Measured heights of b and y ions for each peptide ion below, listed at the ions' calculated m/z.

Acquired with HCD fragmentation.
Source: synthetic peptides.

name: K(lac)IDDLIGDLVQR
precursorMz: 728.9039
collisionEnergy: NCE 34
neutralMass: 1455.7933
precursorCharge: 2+
mz_array: [175.119, 314.207, 429.234, 515.330, 544.261, 687.378, 800.462, 913.547, 1028.573, 1143.600, 1256.684]
intensity_array: [43, 36, 14, 29, 19, 50, 43, 29, 17, 100, 9]
assignment: ["y1", "b2", "b3", "y4", "b4", "y6", "y7", "y8", "y9", "y10", "y11"]

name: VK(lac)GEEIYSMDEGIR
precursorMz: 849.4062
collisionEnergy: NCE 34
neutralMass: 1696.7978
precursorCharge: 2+
mz_array: [175.119, 288.203, 300.192, 357.213, 474.267, 486.256, 589.294, 807.367, 970.430, 1083.514, 1212.557, 1341.599, 1398.621]
intensity_array: [82, 13, 37, 15, 28, 13, 7, 54, 62, 24, 22, 21, 100]
assignment: ["y1", "y2", "b2", "b3", "y4", "b4", "y5", "y7", "y8", "y9", "y10", "y11", "y12"]

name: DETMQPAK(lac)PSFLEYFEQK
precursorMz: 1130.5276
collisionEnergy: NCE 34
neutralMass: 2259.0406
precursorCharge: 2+
mz_array: [147.113, 245.077, 275.171, 346.124, 404.214, 477.165, 551.282, 605.224, 714.346, 744.374, 828.419, 843.388, 892.449, 956.472, 973.430, 1103.541, 1190.573, 1287.626, 1487.742, 1558.779, 1655.832]
intensity_array: [8, 64, 8, 89, 7, 7, 23, 3, 30, 3, 3, 18, 15, 10, 6, 11, 8, 100, 6, 5, 39]
assignment: ["y1", "b2", "y2", "b3", "y3", "b4", "y4", "b5", "y5", "y11^2+", "y13^2+", "y6", "y14^2+", "y7", "b8", "y8", "y9", "y10", "y11", "y12", "y13"]

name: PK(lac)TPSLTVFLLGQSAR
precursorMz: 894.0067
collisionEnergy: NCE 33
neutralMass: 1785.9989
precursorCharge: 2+
mz_array: [175.119, 298.176, 333.188, 399.224, 518.268, 631.352, 694.898, 744.436, 891.505, 990.573, 1091.621, 1204.705, 1291.737, 1388.790, 1489.837]
intensity_array: [6, 57, 4, 47, 10, 9, 4, 6, 17, 9, 23, 7, 10, 100, 35]
assignment: ["y1", "b2", "y3", "b3", "y5", "y6", "y13^2+", "y7", "y8", "y9", "y10", "y11", "y12", "y13", "y14"]

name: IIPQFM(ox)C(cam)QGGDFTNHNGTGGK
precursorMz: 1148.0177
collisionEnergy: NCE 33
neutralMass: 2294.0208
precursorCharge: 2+
mz_array: [147.113, 204.134, 261.156, 362.203, 419.225, 533.268, 670.327, 784.370, 885.417, 1017.943, 1032.486, 1147.513, 1204.534, 1263.550]
intensity_array: [30, 17, 55, 34, 58, 88, 64, 37, 42, 39, 72, 21, 100, 20]
assignment: ["y1", "y2", "y3", "y4", "y5", "y6", "y7", "y8", "y9", "b18^2+", "y10", "y11", "y12", "b11"]

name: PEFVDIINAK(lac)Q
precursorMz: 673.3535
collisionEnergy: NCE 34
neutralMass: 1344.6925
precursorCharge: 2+
mz_array: [147.076, 227.103, 347.193, 374.171, 473.239, 532.273, 588.266, 701.350, 814.435, 928.477, 999.515]
intensity_array: [62, 41, 50, 45, 26, 7, 100, 41, 15, 8, 20]
assignment: ["y1", "b2", "y2", "b3", "b4", "y4", "b5", "b6", "b7", "b8", "b9"]

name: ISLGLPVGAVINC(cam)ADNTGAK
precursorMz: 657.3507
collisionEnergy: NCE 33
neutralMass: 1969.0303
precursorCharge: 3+
mz_array: [147.113, 201.123, 218.150, 275.171, 314.207, 371.229, 376.219, 418.682, 484.313, 490.262, 581.366, 605.289, 676.326, 737.456, 743.870, 808.493, 836.357, 885.464, 907.561, 950.400, 1063.484, 1162.552, 1290.611, 1486.732]
intensity_array: [64, 100, 23, 9, 11, 94, 6, 13, 36, 22, 16, 27, 42, 47, 19, 77, 36, 6, 37, 63, 42, 14, 18, 7]
assignment: ["y1", "b2", "y2", "y3", "b3", "b4", "y4", "y8^2+", "b5", "y5", "b6", "y6", "y7", "b8", "y15^2+", "b9", "y8", "y18^2+", "b10", "y9", "y10", "y11", "y13", "y15"]

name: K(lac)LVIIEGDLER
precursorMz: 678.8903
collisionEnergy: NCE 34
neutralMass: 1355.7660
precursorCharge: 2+
mz_array: [175.119, 304.162, 314.207, 413.276, 417.246, 526.360, 532.273, 589.294, 639.444, 718.337, 831.421, 944.505, 1043.573, 1156.657]
intensity_array: [10, 2, 48, 59, 19, 6, 2, 23, 1, 31, 61, 82, 100, 17]
assignment: ["y1", "y2", "b2", "b3", "y3", "b4", "y4", "y5", "b5", "y6", "y7", "y8", "y9", "y10"]

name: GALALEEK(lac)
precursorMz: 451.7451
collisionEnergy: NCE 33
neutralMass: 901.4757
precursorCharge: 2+
mz_array: [129.066, 242.150, 313.187, 477.219, 590.303, 661.340, 774.424]
intensity_array: [19, 30, 8, 27, 65, 100, 29]
assignment: ["b2", "b3", "b4", "y3", "y4", "y5", "y6"]